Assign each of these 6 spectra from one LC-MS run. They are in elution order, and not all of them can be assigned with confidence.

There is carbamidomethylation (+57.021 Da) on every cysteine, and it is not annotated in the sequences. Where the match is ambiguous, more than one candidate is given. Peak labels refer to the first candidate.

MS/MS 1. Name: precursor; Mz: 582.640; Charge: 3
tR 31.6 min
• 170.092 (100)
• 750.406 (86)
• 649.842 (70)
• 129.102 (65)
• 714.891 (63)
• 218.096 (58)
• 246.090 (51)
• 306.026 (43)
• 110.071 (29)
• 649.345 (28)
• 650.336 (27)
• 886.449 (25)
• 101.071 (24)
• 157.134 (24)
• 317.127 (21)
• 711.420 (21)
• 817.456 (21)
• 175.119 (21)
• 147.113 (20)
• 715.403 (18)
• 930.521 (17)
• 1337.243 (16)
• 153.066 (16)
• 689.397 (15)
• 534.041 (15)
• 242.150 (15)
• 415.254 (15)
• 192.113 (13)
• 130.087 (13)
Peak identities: 101.071 imm(Q); 175.119 y1; 218.096 a2; 242.150 internal-IQ; 246.090 b2; 317.127 b3; 649.345 y10-H2O^2; 649.842 y10-NH3^2; 714.891 y11^2; 750.406 y12^2; 817.456 y6; 930.521 y7
Putative peptide: NMAIQQELEKEKQR selected as M+1
Conf.: 90%
Elemental formula: C72H125N23O25S | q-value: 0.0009

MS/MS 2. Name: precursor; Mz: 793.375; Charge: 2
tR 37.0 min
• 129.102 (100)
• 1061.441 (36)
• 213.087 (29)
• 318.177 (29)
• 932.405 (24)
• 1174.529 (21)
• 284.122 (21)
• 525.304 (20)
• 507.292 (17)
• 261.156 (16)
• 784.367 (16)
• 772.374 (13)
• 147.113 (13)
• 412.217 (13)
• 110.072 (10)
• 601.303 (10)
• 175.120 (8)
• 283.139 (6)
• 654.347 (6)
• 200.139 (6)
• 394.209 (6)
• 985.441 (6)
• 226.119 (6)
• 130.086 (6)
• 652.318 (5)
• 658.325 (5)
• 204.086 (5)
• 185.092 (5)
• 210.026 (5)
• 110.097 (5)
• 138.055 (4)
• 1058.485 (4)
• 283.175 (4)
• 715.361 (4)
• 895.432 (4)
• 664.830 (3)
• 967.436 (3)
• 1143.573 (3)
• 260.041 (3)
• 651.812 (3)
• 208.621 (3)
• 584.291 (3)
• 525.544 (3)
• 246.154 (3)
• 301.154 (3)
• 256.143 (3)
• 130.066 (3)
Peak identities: 129.102 y1-H2O; 130.086 y1-NH3; 147.113 y1; 185.092 a2; 200.139 internal-AK; 213.087 b2; 261.156 y2; 284.122 b3; 301.154 y3-NH3; 318.177 y3; 394.209 b4-H2O; 412.217 b4; 507.292 b5-H2O; 525.304 b5; 601.303 y5; 651.812 y12^2; 652.318 y12^2 iso1; 654.347 b6; 658.325 y6; 715.361 y7; 772.374 y8; 784.367 precursor-H2O^2; 932.405 y9; 967.436 b10-H2O; 985.441 b10; 1061.441 y10; 1174.529 y11
Putative peptide: [+26.0157]-EGAKLECGGGPWGNK
Conf.: 90%
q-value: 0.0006

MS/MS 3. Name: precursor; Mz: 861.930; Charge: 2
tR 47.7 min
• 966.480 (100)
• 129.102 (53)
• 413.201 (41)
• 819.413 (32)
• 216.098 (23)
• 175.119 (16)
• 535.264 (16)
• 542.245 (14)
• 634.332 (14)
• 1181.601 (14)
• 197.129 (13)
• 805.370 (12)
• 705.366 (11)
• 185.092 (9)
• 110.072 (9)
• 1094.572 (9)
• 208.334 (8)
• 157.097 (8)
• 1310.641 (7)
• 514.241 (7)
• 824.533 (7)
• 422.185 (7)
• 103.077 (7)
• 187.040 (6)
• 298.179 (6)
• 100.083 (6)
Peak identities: 175.119 y1; 197.129 b2; 298.179 b3; 413.201 b4; 422.185 y3; 535.264 y4; 542.245 b5; 634.332 y5; 705.366 y6; 819.413 y7; 966.480 y8; 1094.572 y9; 1181.601 y10; 1310.641 y11
Putative peptide: [+26.0157]-LGTDESKFNAVLCSR
Conf.: 90%
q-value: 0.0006

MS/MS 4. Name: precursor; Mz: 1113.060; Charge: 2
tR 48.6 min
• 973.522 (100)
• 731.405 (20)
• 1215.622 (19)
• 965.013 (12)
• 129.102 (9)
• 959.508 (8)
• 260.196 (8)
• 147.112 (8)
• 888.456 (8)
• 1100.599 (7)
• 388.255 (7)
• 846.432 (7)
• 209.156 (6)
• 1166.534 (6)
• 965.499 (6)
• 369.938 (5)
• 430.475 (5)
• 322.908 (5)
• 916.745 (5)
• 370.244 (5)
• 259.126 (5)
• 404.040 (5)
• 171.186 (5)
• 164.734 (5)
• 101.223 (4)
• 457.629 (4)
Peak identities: 129.102 y1-H2O; 147.112 y1; 260.196 y2; 370.244 y3-H2O; 388.255 y3; 731.405 y6; 846.432 y7; 959.508 y8; 965.013 y16-NH3^2; 973.522 y16^2; 1166.534 b9
Putative peptide: YDPYTQRIEVLDNTQQLK selected as M+1
Conf.: 90%
Elemental formula: C98H154N26O33 | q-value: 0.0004

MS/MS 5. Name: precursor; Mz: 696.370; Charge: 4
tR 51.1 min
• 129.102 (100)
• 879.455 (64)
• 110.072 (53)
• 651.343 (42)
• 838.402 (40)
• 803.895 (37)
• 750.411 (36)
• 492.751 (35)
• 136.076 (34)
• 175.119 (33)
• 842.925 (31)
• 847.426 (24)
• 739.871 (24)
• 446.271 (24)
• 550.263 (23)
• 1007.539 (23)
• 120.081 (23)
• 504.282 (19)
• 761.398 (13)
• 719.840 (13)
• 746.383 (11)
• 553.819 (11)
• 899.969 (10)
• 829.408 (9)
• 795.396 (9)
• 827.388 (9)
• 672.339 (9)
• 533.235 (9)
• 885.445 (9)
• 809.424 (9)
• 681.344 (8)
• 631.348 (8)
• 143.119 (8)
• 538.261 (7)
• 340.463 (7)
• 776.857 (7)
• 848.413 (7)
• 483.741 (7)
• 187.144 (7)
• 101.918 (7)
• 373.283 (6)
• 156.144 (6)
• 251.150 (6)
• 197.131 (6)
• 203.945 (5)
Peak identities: 110.072 imm(H); 136.076 imm(Y); 175.119 y1; 251.150 internal-HI; 483.741 b9-H2O^2; 492.751 b9^2; 504.282 y8^2; 533.235 b5-NH3; 538.261 y4; 550.263 b5; 553.819 y9^2; 651.343 y5; 672.339 b12-H2O^2; 681.344 b12^2; 746.383 b7; 750.411 y6; 761.398 y13^2; 829.408 b8-H2O; 838.402 b15^2; 842.925 y14^2; 847.426 b8; 879.455 y7; 1007.539 y8
Putative peptide: KGSYNPVTHIYTAQDVKEVIEYAR selected as M+1
Conf.: 90%
Elemental formula: C125H193N33O39 | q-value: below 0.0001

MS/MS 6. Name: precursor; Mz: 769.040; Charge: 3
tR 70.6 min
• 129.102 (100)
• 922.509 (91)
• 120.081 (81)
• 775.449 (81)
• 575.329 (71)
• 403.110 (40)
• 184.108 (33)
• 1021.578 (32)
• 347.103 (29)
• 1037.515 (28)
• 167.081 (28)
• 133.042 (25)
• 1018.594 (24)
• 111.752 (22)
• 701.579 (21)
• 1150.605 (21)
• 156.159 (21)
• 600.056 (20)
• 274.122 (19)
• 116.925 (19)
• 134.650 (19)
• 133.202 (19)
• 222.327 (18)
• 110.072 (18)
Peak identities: 120.081 imm(F); 133.042 imm(C(cam)); 274.122 internal-CI; 347.103 internal-CAD; 403.110 b3-NH3; 575.329 y5; 775.449 y7; 922.509 y8; 1021.578 y9
Putative peptide: QMCICADFEKVFSIGPVFR selected as M+1
Conf.: 60%

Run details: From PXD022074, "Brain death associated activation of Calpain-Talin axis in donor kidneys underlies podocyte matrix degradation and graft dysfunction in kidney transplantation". Biological source: Homo sapiens. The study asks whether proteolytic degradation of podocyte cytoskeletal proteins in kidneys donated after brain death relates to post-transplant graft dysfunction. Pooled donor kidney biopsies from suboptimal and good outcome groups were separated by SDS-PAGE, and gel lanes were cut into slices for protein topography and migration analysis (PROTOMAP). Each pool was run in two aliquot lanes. Sample conditions: run type: fraction series; material: kidney cortex biopsy, pooled; fraction: gel slice 13. Protease: trypsin. These spectra were measured on Q Exactive HF.